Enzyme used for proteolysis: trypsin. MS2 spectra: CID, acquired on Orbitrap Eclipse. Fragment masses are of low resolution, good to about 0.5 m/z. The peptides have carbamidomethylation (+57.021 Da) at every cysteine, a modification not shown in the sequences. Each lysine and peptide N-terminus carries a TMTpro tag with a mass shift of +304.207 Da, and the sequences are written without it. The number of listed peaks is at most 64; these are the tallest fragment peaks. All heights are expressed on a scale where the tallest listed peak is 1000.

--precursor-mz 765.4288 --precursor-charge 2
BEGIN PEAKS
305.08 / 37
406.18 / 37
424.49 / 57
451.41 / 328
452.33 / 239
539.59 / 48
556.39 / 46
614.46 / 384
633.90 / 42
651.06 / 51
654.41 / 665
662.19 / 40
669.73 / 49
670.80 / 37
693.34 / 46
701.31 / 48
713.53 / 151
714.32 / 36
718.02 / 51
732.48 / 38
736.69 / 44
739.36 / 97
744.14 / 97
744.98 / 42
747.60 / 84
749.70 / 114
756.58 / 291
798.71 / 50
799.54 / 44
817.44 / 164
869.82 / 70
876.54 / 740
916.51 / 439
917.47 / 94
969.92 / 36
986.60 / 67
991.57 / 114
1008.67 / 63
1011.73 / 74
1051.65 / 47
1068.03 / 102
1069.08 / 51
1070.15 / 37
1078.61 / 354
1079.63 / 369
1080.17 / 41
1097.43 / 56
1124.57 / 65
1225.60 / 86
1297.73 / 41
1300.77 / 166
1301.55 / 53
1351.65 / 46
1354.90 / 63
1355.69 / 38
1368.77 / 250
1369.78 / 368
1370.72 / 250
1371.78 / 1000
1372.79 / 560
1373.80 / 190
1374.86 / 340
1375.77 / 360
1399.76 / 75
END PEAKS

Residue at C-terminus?
Lysine (K)

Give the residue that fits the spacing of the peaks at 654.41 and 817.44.
The match is tyrosine (Y): gap 163.03, residue mass 163.06.

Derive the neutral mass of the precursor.
1528.843 Da [(m/z − 1.00728) × 2].

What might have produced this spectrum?
FSDYVYK - 99%

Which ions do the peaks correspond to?
- y1, 451.41
- b1, 452.33
- y2, 614.46
- b3, 654.41
- y3, 713.53
- precursor-H2O++, 756.58
- b4, 817.44
- y4, 876.54
- b5, 916.51
- b5 13C, 917.47
- y5, 991.57
- a6, 1051.65
- y6, 1078.61
- b6, 1079.63